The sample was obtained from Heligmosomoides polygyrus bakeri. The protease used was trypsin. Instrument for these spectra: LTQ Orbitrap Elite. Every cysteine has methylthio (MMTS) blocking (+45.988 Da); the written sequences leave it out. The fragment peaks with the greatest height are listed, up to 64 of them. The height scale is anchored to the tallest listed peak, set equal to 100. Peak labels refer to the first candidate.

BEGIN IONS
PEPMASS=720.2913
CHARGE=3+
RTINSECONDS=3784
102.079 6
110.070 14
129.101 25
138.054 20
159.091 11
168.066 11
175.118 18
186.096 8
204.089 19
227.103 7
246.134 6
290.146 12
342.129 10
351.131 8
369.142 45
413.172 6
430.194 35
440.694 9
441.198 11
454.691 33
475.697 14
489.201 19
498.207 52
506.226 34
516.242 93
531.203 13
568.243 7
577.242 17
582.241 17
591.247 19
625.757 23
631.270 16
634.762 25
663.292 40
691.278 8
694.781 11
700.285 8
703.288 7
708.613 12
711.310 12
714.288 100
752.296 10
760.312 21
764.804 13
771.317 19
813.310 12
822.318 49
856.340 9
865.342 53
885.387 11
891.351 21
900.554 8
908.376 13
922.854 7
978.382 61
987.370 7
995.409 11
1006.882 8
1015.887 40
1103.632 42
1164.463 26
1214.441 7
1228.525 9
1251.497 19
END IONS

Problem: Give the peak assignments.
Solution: 714.288 = precursor-H2O+++, 516.242 = y4, 978.382 = y8, 865.342 = y14++, 498.207 = b9++, 822.318 = b14++, 1015.887 = y17++, 430.194 = b4, 454.691 = b8++, 1164.463 = y9, 634.762 = b11++, 625.757 = b11-H2O++, 891.351 = y7, 760.312 = y6, 1251.497 = y10, 489.201 = b9-H2O++, 771.317 = b7, 591.247 = b10++, 175.118 = y1, 582.241 = b10-H2O++, 631.270 = y5, 110.070 = imm. H, 908.376 = b8, 764.804 = b13++, 813.310 = b14-H2O++, 290.146 = y2, 995.409 = b9, 694.781 = y11++, 159.091 = imm. W, 342.129 = EDP internal, 752.296 = y12++, 856.340 = y14-H2O++, 700.285 = b12++, 1006.882 = y17-H2O++, 691.278 = b12-H2O++, 922.854 = y15++, 987.370 = y16++, 227.103 = PE internal, 413.172 = b4-NH3

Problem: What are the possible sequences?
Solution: KGEDPEDHSWSMEDPEDR
Reliability: 99%